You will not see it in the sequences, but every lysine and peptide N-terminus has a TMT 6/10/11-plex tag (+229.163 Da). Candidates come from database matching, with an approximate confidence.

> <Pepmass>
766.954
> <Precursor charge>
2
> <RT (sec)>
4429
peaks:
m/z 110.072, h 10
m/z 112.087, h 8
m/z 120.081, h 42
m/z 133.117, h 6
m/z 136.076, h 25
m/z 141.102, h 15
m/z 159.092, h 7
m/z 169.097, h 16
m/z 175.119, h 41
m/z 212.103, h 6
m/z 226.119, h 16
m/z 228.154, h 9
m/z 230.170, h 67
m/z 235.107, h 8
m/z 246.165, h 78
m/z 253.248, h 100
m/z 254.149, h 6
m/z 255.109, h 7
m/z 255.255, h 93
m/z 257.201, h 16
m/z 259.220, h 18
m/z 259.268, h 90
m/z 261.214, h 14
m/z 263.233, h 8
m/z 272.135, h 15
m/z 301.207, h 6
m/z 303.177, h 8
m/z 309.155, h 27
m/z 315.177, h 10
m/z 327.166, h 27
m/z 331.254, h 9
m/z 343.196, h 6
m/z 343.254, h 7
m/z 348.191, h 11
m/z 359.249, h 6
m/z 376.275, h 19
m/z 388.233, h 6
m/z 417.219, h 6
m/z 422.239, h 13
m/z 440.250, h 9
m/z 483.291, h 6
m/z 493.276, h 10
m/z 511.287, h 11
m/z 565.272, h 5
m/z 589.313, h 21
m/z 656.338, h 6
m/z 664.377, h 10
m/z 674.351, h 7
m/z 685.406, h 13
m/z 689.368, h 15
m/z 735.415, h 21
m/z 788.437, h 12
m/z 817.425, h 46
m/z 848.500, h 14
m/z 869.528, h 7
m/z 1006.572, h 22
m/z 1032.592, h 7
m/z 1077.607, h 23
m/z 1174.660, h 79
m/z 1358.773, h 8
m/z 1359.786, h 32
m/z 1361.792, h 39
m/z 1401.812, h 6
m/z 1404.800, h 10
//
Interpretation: unknown
Precursor neutral mass: 1531.893 Da

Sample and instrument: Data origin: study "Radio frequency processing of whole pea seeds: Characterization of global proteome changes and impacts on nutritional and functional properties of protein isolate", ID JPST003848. Species of origin: Lathyrus oleraceus subsp. oleraceus. Protein isolate from pea seeds, TMT labelling, fractionation into 8 fractions per plex, LC-MS/MS on Q Exactive. The proteins had been digested by trypsin. Mass spectrometer: Q Exactive.